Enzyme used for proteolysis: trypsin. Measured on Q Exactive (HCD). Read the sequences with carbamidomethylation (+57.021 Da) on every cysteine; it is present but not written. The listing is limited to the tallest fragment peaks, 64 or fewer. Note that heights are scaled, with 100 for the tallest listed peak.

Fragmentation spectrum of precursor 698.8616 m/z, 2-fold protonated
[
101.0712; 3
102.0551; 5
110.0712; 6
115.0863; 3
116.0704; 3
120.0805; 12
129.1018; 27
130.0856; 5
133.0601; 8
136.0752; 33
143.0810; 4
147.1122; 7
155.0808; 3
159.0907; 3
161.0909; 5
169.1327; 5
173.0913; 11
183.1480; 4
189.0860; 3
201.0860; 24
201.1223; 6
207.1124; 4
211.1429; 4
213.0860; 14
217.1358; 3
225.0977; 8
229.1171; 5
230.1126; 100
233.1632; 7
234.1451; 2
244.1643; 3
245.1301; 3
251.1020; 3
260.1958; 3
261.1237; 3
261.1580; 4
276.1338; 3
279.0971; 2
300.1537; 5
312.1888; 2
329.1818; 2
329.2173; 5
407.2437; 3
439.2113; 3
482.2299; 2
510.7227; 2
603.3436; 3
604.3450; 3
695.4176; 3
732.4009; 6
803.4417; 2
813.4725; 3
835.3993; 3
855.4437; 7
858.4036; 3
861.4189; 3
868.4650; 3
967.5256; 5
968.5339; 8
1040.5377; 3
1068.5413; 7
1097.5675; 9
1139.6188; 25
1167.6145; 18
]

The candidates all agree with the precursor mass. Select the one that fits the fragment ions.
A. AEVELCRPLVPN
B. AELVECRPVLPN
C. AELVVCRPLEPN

AEVELCRPLVPN, listed as A. Matching the b and y ions to the spectrum gives 12 for A, 7 for B and 4 for C.

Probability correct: 0.90
Interpreted peaks: immonium E 102.06, y1 133.06, a2 173.09, int PL-CO 183.15, b2 201.09, int EV-CO 201.12, int PL 211.14, y2-NH3 213.09, int EV 229.12, y2 230.11, b3 300.15, y3 329.18, y6 695.42, y7 855.44, b7 858.40, y8 968.53, b9 1068.54, y9 1097.57, a10 1139.62, b10 1167.61